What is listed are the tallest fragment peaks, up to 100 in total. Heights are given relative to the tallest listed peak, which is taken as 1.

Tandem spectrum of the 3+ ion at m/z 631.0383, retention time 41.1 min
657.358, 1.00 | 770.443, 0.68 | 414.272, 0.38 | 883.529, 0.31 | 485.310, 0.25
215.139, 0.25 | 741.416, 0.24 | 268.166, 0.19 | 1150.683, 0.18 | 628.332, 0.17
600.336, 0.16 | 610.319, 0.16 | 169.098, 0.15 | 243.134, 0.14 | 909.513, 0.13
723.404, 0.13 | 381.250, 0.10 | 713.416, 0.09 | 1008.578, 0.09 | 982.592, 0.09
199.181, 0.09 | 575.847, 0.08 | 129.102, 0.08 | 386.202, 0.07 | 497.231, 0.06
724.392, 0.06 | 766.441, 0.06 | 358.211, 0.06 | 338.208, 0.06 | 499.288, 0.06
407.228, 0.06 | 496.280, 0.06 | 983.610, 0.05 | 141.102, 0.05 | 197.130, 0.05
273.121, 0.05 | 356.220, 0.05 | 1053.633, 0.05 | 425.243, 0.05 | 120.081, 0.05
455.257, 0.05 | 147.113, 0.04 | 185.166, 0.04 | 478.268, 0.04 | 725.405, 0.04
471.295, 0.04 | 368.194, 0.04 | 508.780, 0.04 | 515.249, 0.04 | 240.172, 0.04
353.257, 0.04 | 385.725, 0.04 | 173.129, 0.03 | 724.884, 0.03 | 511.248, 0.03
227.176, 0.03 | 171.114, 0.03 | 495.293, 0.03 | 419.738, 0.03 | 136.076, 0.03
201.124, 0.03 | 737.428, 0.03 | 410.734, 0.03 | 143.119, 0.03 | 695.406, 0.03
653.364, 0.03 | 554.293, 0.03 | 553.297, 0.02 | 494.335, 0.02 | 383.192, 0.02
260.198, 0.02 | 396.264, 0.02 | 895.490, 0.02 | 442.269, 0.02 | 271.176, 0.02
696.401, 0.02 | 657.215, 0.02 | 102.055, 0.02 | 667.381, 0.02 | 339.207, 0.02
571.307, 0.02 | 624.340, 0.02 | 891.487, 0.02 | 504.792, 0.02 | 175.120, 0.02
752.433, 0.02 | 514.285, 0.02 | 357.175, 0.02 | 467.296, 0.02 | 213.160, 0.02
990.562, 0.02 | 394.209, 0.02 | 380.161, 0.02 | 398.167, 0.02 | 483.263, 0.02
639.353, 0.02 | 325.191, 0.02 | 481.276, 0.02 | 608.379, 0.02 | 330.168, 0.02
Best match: EILSAGGIPAVIIGDAPGIK (almost certain, 99%)
Modifications: none; Elemental formula: C86H147N21O26; Calculated monoisotopic mass: 1890.0826 Da; Protein match: F420-dependent methylenetetrahydromethanopterin dehydrogenase (mtd, Q6M099); Location: 81-100; Protein's organism: Methanococcus maripaludis; Order not fixed by the main ion series: E1-I2, S4-A5, P17-G18
Peak assignments: 147.113 is y1, 260.198 is y2, 414.272 is y4, 485.310 is y5, 600.336 is y6, 657.358 is y7, 770.443 is y8, 385.725 is y8^2+, 883.529 is y9, 442.269 is y9^2+, 982.592 is y10, 1053.633 is y11, 1150.683 is y12, 575.847 is y12^2+, 243.134 is b2, 356.220 is b3, 514.285 is b5, 571.307 is b6, 628.332 is b7, 741.416 is b8, 909.513 is b10, 1008.578 is b11, 129.102 is y1-H2O, 396.264 is y4-H2O, 639.353 is y7-H2O, 752.433 is y8-H2O, 338.208 is b3-H2O, 425.243 is b4-H2O, 496.280 is b5-H2O, 553.297 is b6-H2O, 610.319 is b7-H2O, 723.404 is b8-H2O, 891.487 is b10-H2O, 990.562 is b11-H2O, 102.055 is a1, 215.139 is a2, 713.416 is a8, 141.102 is internal-PA-CO, 143.119 is internal-GI-CO, 169.098 is internal-PA, 171.114 is internal-GI, 173.129 is internal-LS-CO, 185.166 is internal-VI-CO, 199.181 is internal-IL-CO, 201.124 is internal-LS, 213.160 is internal-VI, 227.176 is internal-IL, 268.166 is internal-GIP, 273.121 is internal-SAGG, 357.175 is internal-IGDA, 381.250 is internal-IPAV, 494.335 is internal-PAVII

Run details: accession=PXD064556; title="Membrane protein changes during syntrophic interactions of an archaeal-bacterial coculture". Organisms in this study: Nitratidesulfovibrio vulgaris str. Hildenborough and Methanococcus maripaludis S2. The sample: treatment: monoculture; material: whole cells; medium: CCMA medium, anaerobic, 37 °C; time: stationary phase. Peptides were generated by digestion with trypsin. Tandem mass spectra were obtained on Orbitrap Exploris 480 by means of HCD fragmentation.